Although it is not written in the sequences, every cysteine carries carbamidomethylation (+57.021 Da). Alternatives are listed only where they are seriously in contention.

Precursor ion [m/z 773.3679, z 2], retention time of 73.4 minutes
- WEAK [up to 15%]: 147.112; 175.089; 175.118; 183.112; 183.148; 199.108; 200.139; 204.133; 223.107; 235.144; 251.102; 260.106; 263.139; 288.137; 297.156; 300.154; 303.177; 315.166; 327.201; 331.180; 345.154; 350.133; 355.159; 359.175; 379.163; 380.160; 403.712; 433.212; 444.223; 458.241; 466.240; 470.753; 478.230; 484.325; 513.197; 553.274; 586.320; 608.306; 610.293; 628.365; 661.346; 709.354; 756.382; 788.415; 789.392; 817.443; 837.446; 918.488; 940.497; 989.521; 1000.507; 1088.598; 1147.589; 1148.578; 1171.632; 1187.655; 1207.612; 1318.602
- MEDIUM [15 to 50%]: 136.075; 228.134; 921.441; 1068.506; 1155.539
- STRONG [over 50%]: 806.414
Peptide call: GAVYSFDPVGSYQR - 99%
Modifications: none
Molecular formula: C70H100N18O22
Bonds covered: 10 of 13
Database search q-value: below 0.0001
Protein: Proteasome subunit beta type-1 (PSMB1, P20618)
Location: 147-160
Species: Homo sapiens
Neutral mass: 1544.721 Da
Residues whose order the peaks leave open: G1-V3, P8-V9
Labelled peaks: 175.118 is y1, 303.177 is y2, 466.240 is y3, 553.274 is y4, 610.293 is y5, 806.414 is y7, 403.712 is y7++, 921.441 is y8, 1068.506 is y9, 1155.539 is y10, 1318.602 is y11, 228.134 is b3, 478.230 is b5, 789.392 is y7-NH3, 200.139 is a3, 223.107 is YS-CO internal, 235.144 is VY-CO internal, 251.102 is YS internal, 263.139 is VY internal, 350.133 is SFD internal, 379.163 is SYQ internal, 513.197 is YSFD internal, 136.075 is immonium Y

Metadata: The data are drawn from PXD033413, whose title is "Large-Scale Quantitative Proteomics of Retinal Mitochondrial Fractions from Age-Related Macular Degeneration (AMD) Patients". organism=Homo sapiens. The proteins were cleaved with trypsin. MS/MS acquired on Orbitrap Fusion Lumos.